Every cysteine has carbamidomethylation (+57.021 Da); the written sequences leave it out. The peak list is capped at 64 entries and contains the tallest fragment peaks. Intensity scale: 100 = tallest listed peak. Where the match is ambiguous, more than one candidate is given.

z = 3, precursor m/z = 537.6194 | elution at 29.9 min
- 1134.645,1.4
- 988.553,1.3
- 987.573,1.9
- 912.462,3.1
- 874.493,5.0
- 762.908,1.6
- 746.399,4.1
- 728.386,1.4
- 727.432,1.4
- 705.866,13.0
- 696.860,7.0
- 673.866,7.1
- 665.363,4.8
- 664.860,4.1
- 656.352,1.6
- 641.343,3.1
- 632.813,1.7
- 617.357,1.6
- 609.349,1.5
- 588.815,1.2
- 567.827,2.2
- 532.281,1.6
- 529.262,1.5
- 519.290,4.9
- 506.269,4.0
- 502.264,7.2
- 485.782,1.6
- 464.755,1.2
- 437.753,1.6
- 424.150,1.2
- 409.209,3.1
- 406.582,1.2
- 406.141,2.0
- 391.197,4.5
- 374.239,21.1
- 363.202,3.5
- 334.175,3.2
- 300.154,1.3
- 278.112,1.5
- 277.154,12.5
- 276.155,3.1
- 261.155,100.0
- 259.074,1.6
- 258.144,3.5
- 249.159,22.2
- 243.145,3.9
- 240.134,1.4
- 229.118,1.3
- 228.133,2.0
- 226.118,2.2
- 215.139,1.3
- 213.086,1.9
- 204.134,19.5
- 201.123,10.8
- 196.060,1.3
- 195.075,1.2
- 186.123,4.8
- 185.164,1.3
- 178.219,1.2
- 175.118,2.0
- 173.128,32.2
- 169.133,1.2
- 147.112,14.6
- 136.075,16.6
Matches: {"SLEM[Oxidation]FLKENKVEK": "very high, 99%"}
Modified residues: oxidation on M4
Error: -1.3 ppm
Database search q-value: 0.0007
Protein: Nicotinate-nucleotide adenylyltransferase (Fjoh_2441, A5FH54)
Residues: 277-289
Taxon: Flavobacterium johnsoniae
Marked peaks: 147.112 = y1 | 173.128 = a2 | 201.123 = b2 | 258.144 = y2-H2O | 276.155 = y2 | 406.141 = int(EM[Oxidation]F-H2O) | 424.150 = int(EM[Oxidation]F) | 437.753 = y7²⁺ | 485.782 = y8-NH3²⁺ | 567.827 = y9²⁺ | 609.349 = y10-CH4SO²⁺ | 617.357 = y5 | 641.343 = y10²⁺ | 673.866 = y11-CH4SO²⁺ | 696.860 = y11-H2O²⁺ | 705.866 = y11²⁺ | 728.386 = y6-H2O | 746.399 = y6 | 874.493 = y7 | 987.573 = y8 | 1134.645 = y9

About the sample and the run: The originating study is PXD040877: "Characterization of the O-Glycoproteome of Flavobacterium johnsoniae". Organism of origin: Flavobacterium johnsoniae UW101. The sample: strain: UW101; extract: SDS-PAGE gel bands, trypsin digest. Proteolysis was carried out with trypsin. Note that the instrument was Orbitrap Fusion Lumos.